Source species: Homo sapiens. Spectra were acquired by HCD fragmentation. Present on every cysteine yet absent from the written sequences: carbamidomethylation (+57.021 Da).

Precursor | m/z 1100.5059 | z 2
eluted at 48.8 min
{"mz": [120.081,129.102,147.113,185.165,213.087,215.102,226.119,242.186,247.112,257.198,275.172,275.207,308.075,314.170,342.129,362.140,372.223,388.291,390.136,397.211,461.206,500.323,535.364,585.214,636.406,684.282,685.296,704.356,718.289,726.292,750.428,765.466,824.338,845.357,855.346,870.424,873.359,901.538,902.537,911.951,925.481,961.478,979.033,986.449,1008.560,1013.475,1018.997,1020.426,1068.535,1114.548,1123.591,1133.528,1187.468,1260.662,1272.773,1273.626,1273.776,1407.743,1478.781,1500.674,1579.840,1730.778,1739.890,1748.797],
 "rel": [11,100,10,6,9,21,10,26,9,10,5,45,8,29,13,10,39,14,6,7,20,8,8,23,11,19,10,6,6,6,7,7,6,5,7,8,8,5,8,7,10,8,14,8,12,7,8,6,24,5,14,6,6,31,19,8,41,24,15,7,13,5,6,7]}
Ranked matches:
1. VDVM(ox)CTAFHDNEETFLKK - 0.99
Molecular formula: C95H146N24O32S2 | Error: -0.2 ppm | Share of listed intensity explained: 35% | Species: Homo sapiens | Measured neutral mass: 2198.997 Da
Peaks accounted for: 147.113 = y1, 275.207 = y2, 388.291 = y3, 535.364 = y4, 636.406 = y5, 704.356 = y11^2, 215.102 = b2, 314.170 = b3, 461.206 = b4, 718.289 = b12^2, 129.102 = y1-H2O, 257.198 = y2-H2O, 397.211 = b4-CH4SO, 362.140 = int. DVM(ox), 120.081 = Imm-F